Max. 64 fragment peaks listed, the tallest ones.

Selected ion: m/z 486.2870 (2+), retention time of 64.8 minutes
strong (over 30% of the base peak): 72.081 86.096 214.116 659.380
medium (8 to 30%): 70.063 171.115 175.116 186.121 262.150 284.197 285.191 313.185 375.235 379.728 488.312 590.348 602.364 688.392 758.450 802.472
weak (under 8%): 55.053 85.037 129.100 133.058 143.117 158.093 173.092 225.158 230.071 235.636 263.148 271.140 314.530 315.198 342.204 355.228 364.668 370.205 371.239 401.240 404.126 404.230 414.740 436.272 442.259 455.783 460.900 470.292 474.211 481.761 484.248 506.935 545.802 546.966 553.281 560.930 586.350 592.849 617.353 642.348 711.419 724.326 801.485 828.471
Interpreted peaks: y1 at 175.116 | y2 at 262.150 | y3 at 375.235 | y4 at 488.312 | y5 at 602.364 | y6 at 659.380 | y7 at 758.450 | y7 2+ at 379.728 | y8 2+ at 436.272 | b2 at 214.116 | b3 at 313.185 | b4 at 370.205 | b5 at 484.248 | y1-NH3 at 158.093 | y6-NH3 at 642.348 | a2 at 186.121 | a3 at 285.191 | internal VGN at 271.140 | immonium V at 72.081 | immonium L/I at 86.096
Possible peptides:
1. [Carbamyl]-GLVGNIISR [0.90]
Mods: carbamylation on the N-terminus
Chemical formula: C41H74N14O13
Monoisotopic mass: 970.5560 Da
Precursor mass error: +3.6 ppm
Backbone bonds with an ion: 8 of 8
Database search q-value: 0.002
Protein match: Nucleoside diphosphate kinase (L484_001634, W9SL33)
Order not fixed by the main ion series: none

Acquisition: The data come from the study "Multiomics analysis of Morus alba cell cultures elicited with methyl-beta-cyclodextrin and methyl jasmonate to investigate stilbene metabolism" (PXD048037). The material is from Morus alba. Experimental condition: material: suspension culture cells; extract: total protein, phenol extraction, tryptic digest. Protein cleavage by trypsin. Fragment spectra were generated by CID and measured on 6550 iFunnel Q-TOF LC/MS.